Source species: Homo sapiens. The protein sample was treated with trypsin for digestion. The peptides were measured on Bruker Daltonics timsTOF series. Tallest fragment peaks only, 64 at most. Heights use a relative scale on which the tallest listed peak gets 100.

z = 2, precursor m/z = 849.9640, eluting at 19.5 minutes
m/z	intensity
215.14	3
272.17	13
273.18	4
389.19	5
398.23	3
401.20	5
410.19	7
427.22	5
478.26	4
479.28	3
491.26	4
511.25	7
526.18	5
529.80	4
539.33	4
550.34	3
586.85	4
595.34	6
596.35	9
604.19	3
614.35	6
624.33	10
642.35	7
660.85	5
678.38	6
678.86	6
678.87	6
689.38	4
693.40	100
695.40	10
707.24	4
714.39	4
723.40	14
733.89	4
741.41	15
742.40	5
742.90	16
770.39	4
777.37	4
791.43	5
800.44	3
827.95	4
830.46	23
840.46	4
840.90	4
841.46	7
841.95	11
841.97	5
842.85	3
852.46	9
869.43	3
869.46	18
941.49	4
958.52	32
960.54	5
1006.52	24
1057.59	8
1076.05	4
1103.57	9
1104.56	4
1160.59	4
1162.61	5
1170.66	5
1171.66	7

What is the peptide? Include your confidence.
TLEGQLVQHPGPGIPR
Probability: 99%

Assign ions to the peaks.
215.14: b2 | 272.17: y2 | 398.23: int(GQLV) | 401.20: b4 | 511.25: b5-H2O | 539.33: y5 | 596.35: y6 | 614.35: a6 | 624.33: b6-H2O | 642.35: b6 | 678.38: y13(2+) | 678.87: y13(2+)+i | 693.40: y7 | 714.39: b14(2+) | 723.40: b7-H2O | 733.89: y14-H2O(2+) | 741.41: b7 | 742.90: y14(2+) | 830.46: y8 | 841.46: precursor-NH3(2+) | 852.46: b8-NH3 | 869.46: b8 | 941.49: y9-NH3 | 958.52: y9 | 1006.52: b9 | 1057.59: y10 | 1103.57: b10 | 1160.59: b11 | 1170.66: y11 | 1171.66: y11+i